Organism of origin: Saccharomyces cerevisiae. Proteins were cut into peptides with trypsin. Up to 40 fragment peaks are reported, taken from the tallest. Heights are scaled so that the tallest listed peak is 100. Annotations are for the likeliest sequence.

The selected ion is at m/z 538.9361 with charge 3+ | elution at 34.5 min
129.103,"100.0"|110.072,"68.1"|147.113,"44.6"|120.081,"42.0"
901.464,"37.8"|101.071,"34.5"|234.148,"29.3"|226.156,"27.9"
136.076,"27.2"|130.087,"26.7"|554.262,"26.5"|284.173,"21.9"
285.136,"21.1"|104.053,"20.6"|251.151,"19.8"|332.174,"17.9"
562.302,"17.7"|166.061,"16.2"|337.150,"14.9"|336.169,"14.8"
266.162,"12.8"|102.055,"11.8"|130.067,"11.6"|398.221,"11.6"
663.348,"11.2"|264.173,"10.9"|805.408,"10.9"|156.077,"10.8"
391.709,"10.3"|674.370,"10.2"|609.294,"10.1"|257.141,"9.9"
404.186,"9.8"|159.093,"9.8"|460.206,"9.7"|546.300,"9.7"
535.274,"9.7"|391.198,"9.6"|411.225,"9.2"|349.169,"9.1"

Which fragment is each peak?
147.11: y1, 284.17: y2, 546.30: y4, 674.37: y5, 805.41: y6, 609.29: y9^2, 251.15: b2, 398.22: b3, 535.27: b4, 663.35: b5, 332.17: b5^2, 129.10: y1-H2O, 130.09: y1-NH3, 266.16: y2-H2O, 257.14: internal HF-CO, 285.14: internal HF, 391.20: internal QYV, 101.07: Q immonium, 104.05: M immonium, 110.07: H immonium, 120.08: F immonium, 136.08: Y immonium

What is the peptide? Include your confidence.
IHFHQFMQYVHK
Est. probability: 99%
Not ruled out: -